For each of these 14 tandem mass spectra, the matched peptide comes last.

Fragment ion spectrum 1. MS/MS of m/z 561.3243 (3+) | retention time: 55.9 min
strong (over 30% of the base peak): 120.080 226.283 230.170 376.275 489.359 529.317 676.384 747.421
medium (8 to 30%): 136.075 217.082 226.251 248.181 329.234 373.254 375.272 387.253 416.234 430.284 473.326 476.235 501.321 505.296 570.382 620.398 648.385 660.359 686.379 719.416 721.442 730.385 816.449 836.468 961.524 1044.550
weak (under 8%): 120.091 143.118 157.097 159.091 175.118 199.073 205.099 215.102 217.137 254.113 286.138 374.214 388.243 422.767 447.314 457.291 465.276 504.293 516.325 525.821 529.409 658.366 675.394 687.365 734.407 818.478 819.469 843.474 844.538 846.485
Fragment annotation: 376.275 y1 +K(+229.16); 489.359 y2 +L; 620.398 y3 +M; 721.442 y4 +T; 836.468 y5 +D; 416.234 b2 +(+229.16)-EG; 529.317 b3 +I; 676.384 b4 +F; 747.421 b5 +A; 846.485 b6 +V; 961.524 b7 +D; 1044.550 b8-H2O; 388.243 a2; 501.321 a3; 648.385 a4; 215.102 int. VD; 217.082 int. DT; 286.138 int. AVD; 120.080 F immonium; 230.170 intact tag
Shortlist:
#1 (+229.16)-EGIFAVDTMLK(+229.16) - confident
Formula: C71[13C]8H130N14[15N]2O21S
Precursor error: -0.9 ppm
Bonds covered: 9 of 10
Neutral mass: 1680.951 Da
Order not fixed by the main ion series: E1-G2

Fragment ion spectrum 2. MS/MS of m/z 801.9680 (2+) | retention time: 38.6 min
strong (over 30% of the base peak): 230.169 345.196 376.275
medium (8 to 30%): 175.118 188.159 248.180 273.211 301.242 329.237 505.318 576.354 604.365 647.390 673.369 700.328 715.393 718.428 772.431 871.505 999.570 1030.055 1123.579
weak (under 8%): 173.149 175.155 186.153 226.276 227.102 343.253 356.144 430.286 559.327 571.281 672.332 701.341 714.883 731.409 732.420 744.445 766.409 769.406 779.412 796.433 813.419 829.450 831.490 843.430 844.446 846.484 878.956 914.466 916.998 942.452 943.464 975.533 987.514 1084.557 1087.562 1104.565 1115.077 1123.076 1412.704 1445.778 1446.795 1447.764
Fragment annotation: 376.275 y1 +K(+229.16); 604.365 y3 +PM; 732.420 y4 +Q; 831.490 y5 +V; 329.237 b1 +(+229.16)-V; 430.286 b2 +T; 559.327 b3 +E; 673.369 b4 +N; 772.431 b5 +V; 871.505 b6 +V; 999.570 b7 +Q; 715.393 y4-NH3; 301.242 a1; 744.445 a5; 230.169 intact tag
Shortlist:
#1 (+229.16)-VTENVVQPMK(+229.16) - confident
Formula: C65[13C]8H125N15[15N]2O20S
Precursor error: -0.1 ppm
Bonds covered: 8 of 9
Neutral mass: 1601.921 Da
Order not fixed by the main ion series: P8-M9

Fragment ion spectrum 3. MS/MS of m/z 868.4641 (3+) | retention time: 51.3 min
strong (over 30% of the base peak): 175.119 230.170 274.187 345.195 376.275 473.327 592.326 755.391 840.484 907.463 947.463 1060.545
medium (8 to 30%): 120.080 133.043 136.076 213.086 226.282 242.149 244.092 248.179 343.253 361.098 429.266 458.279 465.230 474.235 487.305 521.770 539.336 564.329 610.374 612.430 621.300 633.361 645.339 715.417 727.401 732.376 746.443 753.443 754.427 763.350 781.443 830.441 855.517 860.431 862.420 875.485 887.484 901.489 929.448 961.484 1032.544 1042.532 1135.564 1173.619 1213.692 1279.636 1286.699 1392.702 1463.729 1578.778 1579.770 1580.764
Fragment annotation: 376.275 y1 +K(+229.16); 473.327 y2 +P; 633.361 y3 +C(+57.02); 746.443 y4 +L; 875.485 y5 +E; 645.339 b4; 732.376 b5 +S; 860.431 b6 +Q; 947.463 b7 +S; 1060.545 b8 +L; 929.448 b7-H2O; 1042.532 b8-H2O; 1032.544 a8; 133.043 C(cam) immonium; 230.170 intact tag
Shortlist:
#1 (+229.16)-ANTESQSLILQANEELC(+57.02)PK(+229.16) - confident
Formula: C105[13C]8H189N27[15N]2O38S
Precursor error: +1.0 ppm
Bonds covered: 10 of 18
Neutral mass: 2602.370 Da
Order not fixed by the main ion series: A1-E4, I9-E14

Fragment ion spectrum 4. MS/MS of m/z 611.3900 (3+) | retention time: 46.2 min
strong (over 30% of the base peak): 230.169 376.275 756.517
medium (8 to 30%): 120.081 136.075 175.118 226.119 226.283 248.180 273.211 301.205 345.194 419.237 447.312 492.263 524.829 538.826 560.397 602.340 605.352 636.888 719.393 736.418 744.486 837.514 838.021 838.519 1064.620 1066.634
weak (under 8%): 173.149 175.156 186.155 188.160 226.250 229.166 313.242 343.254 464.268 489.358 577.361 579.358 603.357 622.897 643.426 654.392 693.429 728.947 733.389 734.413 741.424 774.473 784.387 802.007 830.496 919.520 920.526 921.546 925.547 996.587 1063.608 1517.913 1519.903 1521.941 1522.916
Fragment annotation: 376.275 y1 +K(+229.16); 447.312 y2 +A; 560.397 y3 +L; 756.517 y5 +PV; 744.486 y9 2+; 345.194 b1 +(+229.16)-D; 492.263 b2 +F; 605.352 b3 +I; 719.393 b4 +N; 538.826 b5 2+ +K(+229.16); 636.888 b7 2+ +PV; 693.429 b8 2+ +L; 728.947 b9 2+ +A; 464.268 a2; 577.361 a3; 120.081 F immonium; 230.169 intact tag
Shortlist:
#1 (+229.16)-DFINK(+229.16)PVLAK(+229.16) - confident
Formula: C78[13C]12H149N16[15N]3O20
Precursor error: -3.2 ppm
Bonds covered: 8 of 9
Neutral mass: 1831.148 Da
Order not fixed by the main ion series: P6-V7

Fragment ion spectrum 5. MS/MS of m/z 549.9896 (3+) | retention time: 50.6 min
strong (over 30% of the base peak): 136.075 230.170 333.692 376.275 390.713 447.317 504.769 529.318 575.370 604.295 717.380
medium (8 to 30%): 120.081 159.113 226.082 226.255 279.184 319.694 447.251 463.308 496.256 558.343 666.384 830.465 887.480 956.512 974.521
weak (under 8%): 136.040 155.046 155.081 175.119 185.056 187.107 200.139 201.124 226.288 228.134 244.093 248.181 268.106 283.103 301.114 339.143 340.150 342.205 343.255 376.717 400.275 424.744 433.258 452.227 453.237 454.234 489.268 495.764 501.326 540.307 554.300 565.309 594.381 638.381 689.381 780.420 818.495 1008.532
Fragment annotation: 376.275 y1 +K(+229.16); 447.317 y2 +A; 575.370 y3 +Q; 818.495 y6 +GSV; 489.268 b3 +(+229.16)-MGA; 604.295 b4 +D; 717.380 b5 +L; 830.465 b6 +L; 887.480 b7 +G; 974.521 b8 +S; 558.343 y3-NH3; 956.512 b8-H2O; 689.381 a5; 244.093 int. GAD; 342.205 int. DLL; 230.170 intact tag
Shortlist:
#1 (+229.16)-MGADLLGSVQAK(+229.16) - confident
Formula: C66[13C]8H128N16[15N]2O21S
Precursor error: +2.3 ppm
Bonds covered: 9 of 11
Neutral mass: 1646.947 Da
Order not fixed by the main ion series: M1-A3

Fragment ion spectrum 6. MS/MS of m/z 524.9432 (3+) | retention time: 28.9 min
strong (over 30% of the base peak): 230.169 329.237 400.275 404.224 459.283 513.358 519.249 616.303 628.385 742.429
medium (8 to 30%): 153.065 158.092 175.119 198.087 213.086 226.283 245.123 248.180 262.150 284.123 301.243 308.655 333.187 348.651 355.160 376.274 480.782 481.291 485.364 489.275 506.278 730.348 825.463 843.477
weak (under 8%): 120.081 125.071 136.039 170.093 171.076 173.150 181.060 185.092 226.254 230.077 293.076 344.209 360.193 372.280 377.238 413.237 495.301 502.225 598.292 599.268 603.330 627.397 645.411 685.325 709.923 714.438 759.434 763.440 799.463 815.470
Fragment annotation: 175.119 y1 +R; 262.150 y2 +S; 333.187 y3 +A; 404.224 y4 +A; 519.249 y5 +D; 616.303 y6 +P; 308.655 y6 2+; 730.348 y7 +N; 329.237 b1 +(+229.16)-V; 400.275 b2 +A; 513.358 b3 +I; 628.385 b4 +D; 742.429 b5 +N; 843.477 b6 +T; 158.092 y1-NH3; 245.123 y2-NH3; 502.225 y5-NH3; 598.292 y6-H2O; 825.463 b6-H2O; 301.243 a1; 372.280 a2; 485.364 a3; 714.438 a5; 185.092 int. PD-CO; 213.086 int. PD; 230.077 int. DN; 284.123 int. PDA; 355.160 int. PDAA; 230.169 intact tag
Shortlist:
#1 (+229.16)-VAIDNTNPDAASR - confident
Formula: C62[13C]4H110N19[15N]O24
Precursor error: -1.8 ppm
Bonds covered: 12 of 12
Neutral mass: 1571.808 Da
Order not fixed by the main ion series: none

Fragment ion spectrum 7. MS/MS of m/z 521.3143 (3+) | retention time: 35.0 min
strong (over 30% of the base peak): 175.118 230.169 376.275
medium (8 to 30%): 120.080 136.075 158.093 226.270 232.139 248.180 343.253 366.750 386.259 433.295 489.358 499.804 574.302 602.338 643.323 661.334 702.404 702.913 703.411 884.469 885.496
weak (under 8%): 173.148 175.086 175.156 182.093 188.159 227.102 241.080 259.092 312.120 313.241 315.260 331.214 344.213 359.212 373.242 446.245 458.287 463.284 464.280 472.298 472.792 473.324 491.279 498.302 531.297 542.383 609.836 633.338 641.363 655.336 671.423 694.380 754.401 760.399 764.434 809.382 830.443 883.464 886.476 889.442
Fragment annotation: 376.275 y1 +K(+229.16); 366.750 y4 2+ +SLR; 531.297 b3 +(+229.16)-ATE; 602.338 b4 +A; 830.443 b6 +ID; 230.169 intact tag
Shortlist:
#1 (+229.16)-ATEAIDSLRK(+229.16) - fairly confident
Formula: C62[13C]8H122N16[15N]2O21
Precursor error: -1.9 ppm
Bonds covered: 4 of 9
Neutral mass: 1560.921 Da
Order not fixed by the main ion series: A1-E3, I5-D6, S7-R9

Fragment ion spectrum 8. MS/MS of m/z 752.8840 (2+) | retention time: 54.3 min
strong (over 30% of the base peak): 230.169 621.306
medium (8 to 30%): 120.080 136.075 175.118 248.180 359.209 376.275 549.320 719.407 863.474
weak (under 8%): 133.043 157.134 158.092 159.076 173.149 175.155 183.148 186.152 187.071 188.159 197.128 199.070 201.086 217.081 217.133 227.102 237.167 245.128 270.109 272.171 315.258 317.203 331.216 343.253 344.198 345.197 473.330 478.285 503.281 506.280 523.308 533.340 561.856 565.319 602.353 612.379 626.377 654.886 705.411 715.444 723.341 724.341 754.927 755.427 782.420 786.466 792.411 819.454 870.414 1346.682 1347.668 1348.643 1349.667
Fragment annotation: 175.118 y1 +R; 782.420 y6; 317.203 b1 +(+229.16)-S; 723.341 b4 +YQD; 870.414 b5 +F; 158.092 y1-NH3; 120.080 F immonium; 136.075 Y immonium; 230.169 intact tag
Shortlist:
#1 (+229.16)-SYQDFFEAIR - fairly confident
Formula: C67[13C]4H102N15[15N]O20
Precursor error: -1.8 ppm
Bonds covered: 4 of 9
Neutral mass: 1503.753 Da
Order not fixed by the main ion series: Y2-D4, F6-I9

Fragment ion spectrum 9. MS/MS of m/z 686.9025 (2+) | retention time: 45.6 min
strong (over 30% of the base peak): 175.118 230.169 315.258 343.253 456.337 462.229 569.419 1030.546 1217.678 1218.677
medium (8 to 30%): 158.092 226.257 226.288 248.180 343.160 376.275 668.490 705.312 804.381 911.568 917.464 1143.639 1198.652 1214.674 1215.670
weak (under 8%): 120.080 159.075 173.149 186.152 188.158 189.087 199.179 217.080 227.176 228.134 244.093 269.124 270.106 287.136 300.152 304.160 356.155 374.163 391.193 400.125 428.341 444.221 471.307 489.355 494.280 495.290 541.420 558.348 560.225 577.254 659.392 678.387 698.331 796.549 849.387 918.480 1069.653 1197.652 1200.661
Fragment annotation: 175.118 y1 +R; 304.160 y2 +E; 391.193 y3 +S; 462.229 y4 +A; 577.254 y5 +D; 705.312 y6 +Q; 804.381 y7 +V; 917.464 y8 +I; 1030.546 y9 +L; 343.253 b1 +(+229.16)-L; 456.337 b2 +L; 569.419 b3 +I; 668.490 b4 +V; 796.549 b5 +Q; 911.568 b6 +D; 1069.653 b8 +AS; 158.092 y1-NH3; 287.136 y2-NH3; 374.163 y3-NH3; 444.221 y4-H2O; 560.225 y5-NH3; 315.258 a1; 428.341 a2; 541.420 a3; 678.387 parent-NH3 2+; 159.075 int. AS; 189.087 int. SE-CO; 199.179 int. LI-CO; 217.080 int. SE; 227.176 int. LI; 228.134 int. VQ; 244.093 int. QD; 343.160 int. VQD; 230.169 intact tag
Shortlist:
#1 (+229.16)-LLIVQDASER - confident
Formula: C57[13C]4H106N15[15N]O19
Precursor error: -1.5 ppm
Bonds covered: 9 of 9
Neutral mass: 1371.790 Da
Order not fixed by the main ion series: none

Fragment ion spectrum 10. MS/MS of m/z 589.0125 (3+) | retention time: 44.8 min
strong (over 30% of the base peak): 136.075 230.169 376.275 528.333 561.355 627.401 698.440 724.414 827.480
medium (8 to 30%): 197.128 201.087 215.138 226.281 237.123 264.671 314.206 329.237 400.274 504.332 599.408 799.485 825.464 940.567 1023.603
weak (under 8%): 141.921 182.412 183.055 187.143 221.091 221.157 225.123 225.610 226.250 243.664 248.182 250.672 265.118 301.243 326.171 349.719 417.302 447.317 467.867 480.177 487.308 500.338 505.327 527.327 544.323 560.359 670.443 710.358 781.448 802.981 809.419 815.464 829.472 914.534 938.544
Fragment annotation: 376.275 y1 +K(+229.16); 504.332 y2 +Q; 561.355 y3 +G; 724.414 y4 +Y; 825.464 y5 +T; 938.544 y6 +I; 329.237 b1 +(+229.16)-V; 400.274 b2 +A; 528.333 b3 +Q; 627.401 b4 +V; 698.440 b5 +A; 827.480 b6 +E; 940.567 b7 +I; 487.308 y2-NH3; 544.323 y3-NH3; 1023.603 b8-H2O; 301.243 a1; 500.338 a3; 599.408 a4; 670.443 a5; 799.485 a6; 187.143 int. IT-CO; 197.128 int. IT-H2O; 201.087 int. AE; 215.138 int. IT; 221.091 int. YG; 237.123 int. TY-CO; 265.118 int. TY; 136.075 Y immonium; 230.169 intact tag
Shortlist:
#1 (+229.16)-VAQVAEITYGQK(+229.16) - confident
Formula: C74[13C]8H135N17[15N]2O23
Precursor error: -1.7 ppm
Bonds covered: 11 of 11
Neutral mass: 1764.016 Da
Order not fixed by the main ion series: none

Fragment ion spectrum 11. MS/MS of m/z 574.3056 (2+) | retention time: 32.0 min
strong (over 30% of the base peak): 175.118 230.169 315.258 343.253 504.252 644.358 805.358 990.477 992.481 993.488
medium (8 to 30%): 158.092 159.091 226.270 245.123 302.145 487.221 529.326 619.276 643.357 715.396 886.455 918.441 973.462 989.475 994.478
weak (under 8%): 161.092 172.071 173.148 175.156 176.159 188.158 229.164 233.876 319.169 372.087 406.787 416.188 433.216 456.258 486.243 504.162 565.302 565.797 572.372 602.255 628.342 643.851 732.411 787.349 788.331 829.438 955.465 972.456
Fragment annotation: 175.118 y1 +R; 319.169 y3 +GS; 433.216 y4 +N; 504.252 y5 +A; 619.276 y6 +D; 805.358 y7 +W; 343.253 b1 +(+229.16)-I; 529.326 b2 +W; 644.358 b3 +D; 715.396 b4 +A; 829.438 b5 +N; 886.455 b6 +G; 158.092 y1-NH3; 245.123 y2-NH3; 302.145 y3-NH3; 416.188 y4-NH3; 486.243 y5-H2O; 487.221 y5-NH3; 602.255 y6-NH3; 787.349 y7-H2O; 788.331 y7-NH3; 315.258 a1; 565.302 parent-H2O 2+; 565.797 parent-NH3 2+; 172.071 int. NG; 159.091 W immonium; 230.169 intact tag
Shortlist:
#1 (+229.16)-IWDANGSR - confident
Formula: C47[13C]4H79N14[15N]O15
Precursor error: -1.6 ppm
Bonds covered: 7 of 7
Neutral mass: 1146.597 Da
Order not fixed by the main ion series: none

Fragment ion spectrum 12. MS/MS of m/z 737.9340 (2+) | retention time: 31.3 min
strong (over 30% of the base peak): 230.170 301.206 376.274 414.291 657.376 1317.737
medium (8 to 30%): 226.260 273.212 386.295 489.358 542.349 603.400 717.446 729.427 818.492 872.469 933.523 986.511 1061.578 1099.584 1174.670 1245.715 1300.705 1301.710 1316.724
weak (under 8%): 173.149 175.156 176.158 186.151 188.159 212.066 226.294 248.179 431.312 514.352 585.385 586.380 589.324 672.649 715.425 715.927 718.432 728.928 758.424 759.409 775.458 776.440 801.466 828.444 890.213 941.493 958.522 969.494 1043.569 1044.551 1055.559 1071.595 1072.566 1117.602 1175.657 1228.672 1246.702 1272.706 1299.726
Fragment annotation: 376.274 y1 +K(+229.16); 489.358 y2 +L; 603.400 y3 +N; 717.446 y4 +N; 818.492 y5 +T; 933.523 y6 +D; 1061.578 y7 +Q; 1174.670 y8 +I; 301.206 b1 +(+229.16)-A; 414.291 b2 +I; 542.349 b3 +Q; 657.376 b4 +D; 758.424 b5 +T; 872.469 b6 +N; 986.511 b7 +N; 1099.584 b8 +L; 586.380 y3-NH3; 801.466 y5-NH3; 1043.569 y7-H2O; 1044.551 y7-NH3; 969.494 b7-NH3; 273.212 a1; 386.295 a2; 514.352 a3; 1071.595 a8; 728.928 parent-H2O 2+; 729.427 parent-NH3 2+; 230.170 intact tag
Shortlist:
#1 (+229.16)-AIQDTNNLK(+229.16) - confident
Formula: C58[13C]8H113N15[15N]2O20
Precursor error: -1.5 ppm
Bonds covered: 8 of 8
Neutral mass: 1473.853 Da
Order not fixed by the main ion series: none

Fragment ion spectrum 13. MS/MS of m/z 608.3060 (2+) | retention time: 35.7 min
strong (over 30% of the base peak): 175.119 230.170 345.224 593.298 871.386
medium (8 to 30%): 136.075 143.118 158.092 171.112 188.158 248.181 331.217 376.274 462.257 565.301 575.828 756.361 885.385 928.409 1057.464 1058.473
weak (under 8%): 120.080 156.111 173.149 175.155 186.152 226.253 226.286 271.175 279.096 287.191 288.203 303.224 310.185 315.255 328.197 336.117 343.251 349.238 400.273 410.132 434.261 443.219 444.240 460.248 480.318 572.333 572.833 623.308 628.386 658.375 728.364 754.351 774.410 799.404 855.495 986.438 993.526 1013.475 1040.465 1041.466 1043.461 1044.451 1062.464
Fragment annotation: 175.119 y1 +R; 288.203 y2 +I; 345.224 y3 +G; 460.248 y4 +D; 623.308 y5 +Y; 754.351 y6 +M; 885.385 y7 +M; 331.217 b1 +(+229.16)-T; 462.257 b2 +M; 593.298 b3 +M; 756.361 b4 +Y; 871.386 b5 +D; 928.409 b6 +G; 158.092 y1-NH3; 271.175 y2-NH3; 328.197 y3-NH3; 443.219 y4-NH3; 303.224 a1; 434.261 a2; 565.301 a3; 728.364 a4; 143.118 int. GI-CO; 171.112 int. GI; 279.096 int. YD; 336.117 int. YDG; 136.075 Y immonium; 230.170 intact tag
Shortlist:
#1 (+229.16)-TMMYDGIR - confident
Formula: C49[13C]4H87N12[15N]O15S2
Precursor error: -1.3 ppm
Bonds covered: 7 of 7
Neutral mass: 1214.597 Da
Order not fixed by the main ion series: none

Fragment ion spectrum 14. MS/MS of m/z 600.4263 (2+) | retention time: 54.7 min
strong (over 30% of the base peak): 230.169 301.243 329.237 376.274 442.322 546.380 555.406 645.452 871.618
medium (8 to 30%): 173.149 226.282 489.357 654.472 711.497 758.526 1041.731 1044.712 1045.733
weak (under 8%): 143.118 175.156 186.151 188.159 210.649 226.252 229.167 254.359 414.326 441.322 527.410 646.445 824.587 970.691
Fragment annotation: 376.274 y1 +K(+229.16); 489.357 y2 +L; 546.380 y3 +G; 645.452 y4 +V; 758.526 y5 +L; 871.618 y6 +L; 329.237 b1 +(+229.16)-V; 442.322 b2 +L; 555.406 b3 +L; 654.472 b4 +V; 711.497 b5 +G; 824.587 b6 +L; 301.243 a1; 414.326 a2; 527.410 a3; 230.169 intact tag
Shortlist:
#1 (+229.16)-VLLVGLK(+229.16) - confident
Formula: C52[13C]8H108N10[15N]2O12
Precursor error: -3.2 ppm
Bonds covered: 6 of 6
Neutral mass: 1198.838 Da
Order not fixed by the main ion series: none

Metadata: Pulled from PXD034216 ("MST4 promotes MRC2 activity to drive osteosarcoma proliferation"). Species of origin: Homo sapiens. Experimental condition: strain: SaOS-2; material: osteosarcoma cells; tmt mix: MST4 overexpression and empty vector control, three replicates each. Digestion enzyme: trypsin. Precursors were fragmented using HCD; instrument: Orbitrap Fusion.